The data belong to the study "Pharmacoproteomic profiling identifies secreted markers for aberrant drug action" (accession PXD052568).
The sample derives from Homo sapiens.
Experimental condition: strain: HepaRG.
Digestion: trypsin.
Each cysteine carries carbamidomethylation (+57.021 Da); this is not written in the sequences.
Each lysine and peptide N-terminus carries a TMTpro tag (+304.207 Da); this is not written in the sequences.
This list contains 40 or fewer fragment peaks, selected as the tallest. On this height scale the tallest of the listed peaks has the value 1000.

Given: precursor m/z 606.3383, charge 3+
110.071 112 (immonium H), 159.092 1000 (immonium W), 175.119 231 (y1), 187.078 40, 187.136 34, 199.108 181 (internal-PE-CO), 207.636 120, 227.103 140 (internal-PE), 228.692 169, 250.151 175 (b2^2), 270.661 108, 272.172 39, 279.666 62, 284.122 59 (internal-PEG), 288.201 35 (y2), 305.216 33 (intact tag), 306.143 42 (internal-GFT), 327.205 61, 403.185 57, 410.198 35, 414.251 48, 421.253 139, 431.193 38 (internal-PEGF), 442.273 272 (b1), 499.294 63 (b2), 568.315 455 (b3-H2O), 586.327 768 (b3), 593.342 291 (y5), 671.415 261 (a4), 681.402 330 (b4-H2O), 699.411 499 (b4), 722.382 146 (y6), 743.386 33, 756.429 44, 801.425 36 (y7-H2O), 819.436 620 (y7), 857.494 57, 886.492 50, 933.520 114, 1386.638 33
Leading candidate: HGSLWLPEGFTLR, probability 0.99
PTMs: only the fixed ones
Molecular formula: C79[13C]7H130N20[15N]2O21
Error: -1.4 ppm
Intensity explained: 82%
Precursor neutral mass: 1815.993 Da